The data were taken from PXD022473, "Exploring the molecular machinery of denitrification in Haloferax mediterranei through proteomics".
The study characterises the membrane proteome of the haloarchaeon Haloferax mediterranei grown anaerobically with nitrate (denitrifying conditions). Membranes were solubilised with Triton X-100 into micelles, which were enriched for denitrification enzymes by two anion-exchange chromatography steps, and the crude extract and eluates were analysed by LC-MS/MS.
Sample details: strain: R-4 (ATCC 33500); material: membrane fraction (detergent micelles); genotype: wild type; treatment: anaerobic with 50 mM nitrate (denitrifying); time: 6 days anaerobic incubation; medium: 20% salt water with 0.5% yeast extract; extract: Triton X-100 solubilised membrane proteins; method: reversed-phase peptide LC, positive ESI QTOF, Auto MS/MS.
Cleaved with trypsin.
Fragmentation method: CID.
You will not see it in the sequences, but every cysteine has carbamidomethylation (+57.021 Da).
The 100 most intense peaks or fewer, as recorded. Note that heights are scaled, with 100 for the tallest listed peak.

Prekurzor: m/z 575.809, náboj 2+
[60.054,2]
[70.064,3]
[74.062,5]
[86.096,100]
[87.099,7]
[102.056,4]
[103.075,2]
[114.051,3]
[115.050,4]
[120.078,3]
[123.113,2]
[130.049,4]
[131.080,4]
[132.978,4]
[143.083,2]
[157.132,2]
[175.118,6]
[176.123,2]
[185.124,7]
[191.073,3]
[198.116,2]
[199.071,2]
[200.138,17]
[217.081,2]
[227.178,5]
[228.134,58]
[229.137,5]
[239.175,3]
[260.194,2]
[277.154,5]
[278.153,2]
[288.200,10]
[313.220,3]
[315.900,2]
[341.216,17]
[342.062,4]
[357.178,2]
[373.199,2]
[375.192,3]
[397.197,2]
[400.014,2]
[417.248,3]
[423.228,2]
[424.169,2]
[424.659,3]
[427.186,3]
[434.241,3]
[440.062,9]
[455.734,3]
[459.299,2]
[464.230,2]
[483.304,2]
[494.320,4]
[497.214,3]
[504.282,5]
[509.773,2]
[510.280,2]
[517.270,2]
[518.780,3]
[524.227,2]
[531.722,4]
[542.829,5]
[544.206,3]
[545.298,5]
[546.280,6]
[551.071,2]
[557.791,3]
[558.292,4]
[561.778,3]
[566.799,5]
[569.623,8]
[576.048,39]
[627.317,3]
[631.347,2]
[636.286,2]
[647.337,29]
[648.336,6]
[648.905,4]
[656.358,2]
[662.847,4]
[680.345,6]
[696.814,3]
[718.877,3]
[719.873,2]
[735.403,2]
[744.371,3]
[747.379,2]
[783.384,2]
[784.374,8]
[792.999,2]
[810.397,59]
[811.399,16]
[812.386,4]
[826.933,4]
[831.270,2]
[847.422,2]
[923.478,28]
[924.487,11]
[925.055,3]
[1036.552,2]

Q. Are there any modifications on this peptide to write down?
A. Yes: carbamylation on the N-terminus.

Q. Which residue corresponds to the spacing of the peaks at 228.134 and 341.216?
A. Taking the difference yields 113.082, in agreement with leucine or isoleucine (L/I), residue mass 113.084.

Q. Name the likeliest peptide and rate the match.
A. (carb)-AILYTEEIR
Confidence: 0.85
Lower-ranked matches: none in contention

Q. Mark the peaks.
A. 86.096: immonium L/I | 87.099: immonium L/I iso1 | 115.050: b(1) | 175.118: y(1) | 200.138: a(2) | 228.134: b(2) | 229.137: b(2) iso1 | 277.154: internal-LY | 288.200: y(2) | 313.220: a(3) | 341.216: b(3) | 397.197: y(6)-NH3++ | 417.248: y(3) | 504.282: b(4) | 509.773: y(8)-H2O++ | 510.280: y(8)-NH3++ | 518.780: y(8)++ | 546.280: y(4) | 566.799: parent-H2O++ | 647.337: y(5) | 648.336: y(5) iso1 | 810.397: y(6) | 811.399: y(6) iso1 | 923.478: y(7) | 924.487: y(7) iso1 | 1036.552: y(8)